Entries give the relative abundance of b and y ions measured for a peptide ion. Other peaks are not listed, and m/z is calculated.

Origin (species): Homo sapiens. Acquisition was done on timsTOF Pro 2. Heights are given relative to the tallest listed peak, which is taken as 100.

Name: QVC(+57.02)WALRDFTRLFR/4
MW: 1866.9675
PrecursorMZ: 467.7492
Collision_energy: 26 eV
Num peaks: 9
322.187 100 y2
420.248 98 y6++
435.271 84 y3
477.761 82 y7++
555.812 7 y8++
612.354 80 y9++
639.308 58 b10++
820.928 73 y12++
954.516 7 y7

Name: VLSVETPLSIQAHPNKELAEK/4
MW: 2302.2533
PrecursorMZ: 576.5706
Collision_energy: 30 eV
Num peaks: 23
347.193 28 y3
399.260 31 b4
460.277 21 y4
464.759 25 y8++
528.303 26 b5
533.288 33 y9++
568.807 22 y10++
629.350 45 b6
632.836 100 y11++
689.378 35 y12++
726.403 24 b7
732.894 36 y13++
789.436 50 y14++
831.457 24 y7
837.962 50 y15++
888.486 30 y16++
926.519 22 b9
928.510 46 y8
953.007 17 y17++
1002.542 17 y18++
1014.560 26 b19++
1102.600 21 y20++
1136.606 14 y10

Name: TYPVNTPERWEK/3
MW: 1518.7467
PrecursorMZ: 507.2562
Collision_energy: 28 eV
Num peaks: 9
265.118 64 b2
530.265 45 y8++
579.799 59 y9++
618.336 52 y4
628.325 90 y10++
687.328 44 b11++
747.378 60 y5
844.431 100 y6
1059.522 40 y8

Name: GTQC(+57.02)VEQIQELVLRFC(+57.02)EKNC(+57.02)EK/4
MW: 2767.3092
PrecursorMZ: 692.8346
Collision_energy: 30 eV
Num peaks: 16
447.166 31 b4
546.234 31 b5
550.229 28 y4
557.736 49 y8++
675.277 70 b6
678.324 64 y5
692.329 33 y10++
741.863 54 y11++
798.405 47 y12++
803.335 31 b7
862.927 55 y13++
916.419 35 b8
926.956 37 y14++
983.498 100 y15++
1112.048 37 y17++
1173.521 5 b10

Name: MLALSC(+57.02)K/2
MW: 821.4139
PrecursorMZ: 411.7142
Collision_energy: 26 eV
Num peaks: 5
307.143 74 y2
394.175 96 y3
507.260 99 y4
578.297 69 y5
691.381 100 y6

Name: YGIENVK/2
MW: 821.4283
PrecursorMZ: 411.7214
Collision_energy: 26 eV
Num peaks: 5
246.181 82 y2
360.224 69 y3
489.267 89 y4
602.351 96 y5
659.372 100 y6

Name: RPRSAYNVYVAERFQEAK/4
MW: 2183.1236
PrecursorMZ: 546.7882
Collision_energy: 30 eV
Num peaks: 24
218.150 53 y2
366.201 85 b6++
389.714 64 y6++
423.222 84 b7++
472.757 81 b8++
475.251 50 y4
539.288 76 y9++
554.288 81 b9++
603.823 80 b10++
620.820 84 y10++
622.320 51 y5
670.354 100 y11++
703.862 38 b12++
727.375 69 y12++
731.395 26 b6
845.438 42 b7
907.463 37 y7
919.476 54 b15++
944.506 55 b8
978.500 22 y8
983.998 87 b16++
1077.569 14 y9
1107.569 5 b9
1240.632 21 y10

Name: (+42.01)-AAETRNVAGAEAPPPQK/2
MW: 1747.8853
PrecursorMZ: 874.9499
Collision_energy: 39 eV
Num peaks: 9
372.224 91 y3
566.330 74 y5
766.409 39 y7
784.395 65 b7
855.432 43 b8
894.468 100 y9
983.490 37 b10
1183.570 41 b12
1280.623 69 b13

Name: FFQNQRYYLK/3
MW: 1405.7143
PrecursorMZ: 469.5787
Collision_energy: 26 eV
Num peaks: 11
260.197 23 y2
411.206 20 b6++
435.745 23 y6++
492.767 43 y7++
556.796 64 y8++
630.330 100 y9++
630.812 13 b9++
665.304 15 b5
870.483 27 y6
984.526 16 y7
1112.585 10 y8